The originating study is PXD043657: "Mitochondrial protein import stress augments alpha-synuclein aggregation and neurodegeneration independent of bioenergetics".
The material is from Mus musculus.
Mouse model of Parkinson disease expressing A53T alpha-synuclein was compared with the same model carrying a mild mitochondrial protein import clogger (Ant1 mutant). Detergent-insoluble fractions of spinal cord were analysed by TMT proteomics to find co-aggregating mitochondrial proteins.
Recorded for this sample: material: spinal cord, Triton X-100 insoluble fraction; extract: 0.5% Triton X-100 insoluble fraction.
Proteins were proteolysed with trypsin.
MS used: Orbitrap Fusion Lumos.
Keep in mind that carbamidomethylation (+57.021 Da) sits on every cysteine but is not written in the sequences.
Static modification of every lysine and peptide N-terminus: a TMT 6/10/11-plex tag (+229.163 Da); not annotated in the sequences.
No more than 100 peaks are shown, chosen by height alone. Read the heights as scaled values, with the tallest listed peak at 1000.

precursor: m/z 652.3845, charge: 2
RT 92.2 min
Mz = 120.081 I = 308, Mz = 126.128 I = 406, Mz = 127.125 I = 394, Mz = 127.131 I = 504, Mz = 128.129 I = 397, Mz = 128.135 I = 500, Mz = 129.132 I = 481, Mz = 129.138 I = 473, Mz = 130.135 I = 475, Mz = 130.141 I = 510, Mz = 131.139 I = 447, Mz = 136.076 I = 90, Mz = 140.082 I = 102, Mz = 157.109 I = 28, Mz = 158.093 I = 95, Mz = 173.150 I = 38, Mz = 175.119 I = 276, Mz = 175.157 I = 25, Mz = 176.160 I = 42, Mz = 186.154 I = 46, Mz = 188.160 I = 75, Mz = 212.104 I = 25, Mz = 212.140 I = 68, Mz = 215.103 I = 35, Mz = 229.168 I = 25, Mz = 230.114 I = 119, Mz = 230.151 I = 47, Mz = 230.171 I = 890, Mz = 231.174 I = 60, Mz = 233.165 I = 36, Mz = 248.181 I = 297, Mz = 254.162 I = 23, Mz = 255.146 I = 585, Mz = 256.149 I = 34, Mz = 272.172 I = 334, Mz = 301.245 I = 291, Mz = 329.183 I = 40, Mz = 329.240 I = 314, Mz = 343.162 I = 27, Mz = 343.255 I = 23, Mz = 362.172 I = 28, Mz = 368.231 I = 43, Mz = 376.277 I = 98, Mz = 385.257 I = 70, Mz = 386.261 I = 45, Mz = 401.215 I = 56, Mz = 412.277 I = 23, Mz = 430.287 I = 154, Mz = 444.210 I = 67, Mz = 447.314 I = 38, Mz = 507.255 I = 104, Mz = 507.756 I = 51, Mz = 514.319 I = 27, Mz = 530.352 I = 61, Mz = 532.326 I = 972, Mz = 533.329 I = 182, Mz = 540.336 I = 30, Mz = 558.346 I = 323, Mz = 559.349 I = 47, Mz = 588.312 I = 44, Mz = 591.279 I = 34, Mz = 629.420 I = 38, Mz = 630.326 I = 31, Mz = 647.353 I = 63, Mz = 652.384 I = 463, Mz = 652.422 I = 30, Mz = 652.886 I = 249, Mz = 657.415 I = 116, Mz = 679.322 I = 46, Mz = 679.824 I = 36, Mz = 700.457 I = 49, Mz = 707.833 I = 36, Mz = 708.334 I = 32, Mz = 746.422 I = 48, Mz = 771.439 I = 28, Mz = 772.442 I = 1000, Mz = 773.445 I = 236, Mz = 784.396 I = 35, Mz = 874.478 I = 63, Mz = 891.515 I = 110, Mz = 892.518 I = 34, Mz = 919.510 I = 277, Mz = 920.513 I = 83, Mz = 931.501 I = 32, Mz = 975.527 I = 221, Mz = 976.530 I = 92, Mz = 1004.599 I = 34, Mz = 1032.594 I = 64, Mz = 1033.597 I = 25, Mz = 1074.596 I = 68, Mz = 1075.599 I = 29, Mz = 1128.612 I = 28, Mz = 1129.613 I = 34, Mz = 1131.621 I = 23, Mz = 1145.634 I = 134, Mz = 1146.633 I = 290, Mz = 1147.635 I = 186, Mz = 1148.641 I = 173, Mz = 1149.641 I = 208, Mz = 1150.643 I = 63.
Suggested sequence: VTQVDFLPR - 0.99
Modified residues: only the fixed ones | Chemical formula: C57[13C]4H99N14[15N]O16 | Mass error: +3.5 ppm | Cleavages seen: 8 of 8 | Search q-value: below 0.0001 | From protein: Cytoplasmic dynein 1 intermediate chain 1 (Dync1i1, O88485) | Observed mass: 1302.754 Da
Fragment assignments: [(772.442, "b5"), (532.326, "y4"), (230.171, "whole tag"), (255.146, "y2-NH3"), (130.141, "tag reporter"), (127.131, "tag reporter"), (128.135, "tag reporter"), (129.132, "tag reporter"), (130.135, "tag reporter"), (129.138, "tag reporter"), (652.384, "precursor++"), (131.139, "tag reporter"), (126.128, "tag reporter"), (128.129, "tag reporter"), (127.125, "tag reporter"), (272.172, "y2"), (558.346, "b3"), (329.240, "b1"), (120.081, "immonium F"), (301.245, "a1"), (919.510, "b6"), (175.119, "y1"), (652.886, "precursor++ M+1"), (773.445, "b5 M+1"), (975.527, "y8"), (533.329, "y4 M+1"), (430.287, "b2"), (230.114, "int(TQ)"), (657.415, "b4"), (891.515, "a6"), (158.093, "y1-NH3"), (976.530, "y8 M+1"), (920.513, "b6 M+1"), (385.257, "y3"), (444.210, "int(TQVD)"), (1032.594, "b7"), (647.353, "y5"), (874.478, "y7"), (530.352, "a3"), (231.174, "whole tag M+1"), (746.422, "y6"), (559.349, "b3 M+1"), (368.231, "y3-NH3"), (329.183, "int(TQV)"), (629.420, "a4"), (215.103, "int(VD)"), (892.518, "a6 M+1"), (256.149, "y2-NH3 M+1"), (1004.599, "a7"), (630.326, "y5-NH3"), (540.336, "b3-H2O"), (362.172, "int(VDF)"), (157.109, "y1-H2O"), (343.162, "int(QVD)"), (514.319, "y4-H2O"), (212.104, "int(TQ-H2O)"), (1033.597, "b7 M+1"), (412.277, "b2-H2O"), (254.162, "y2-H2O")]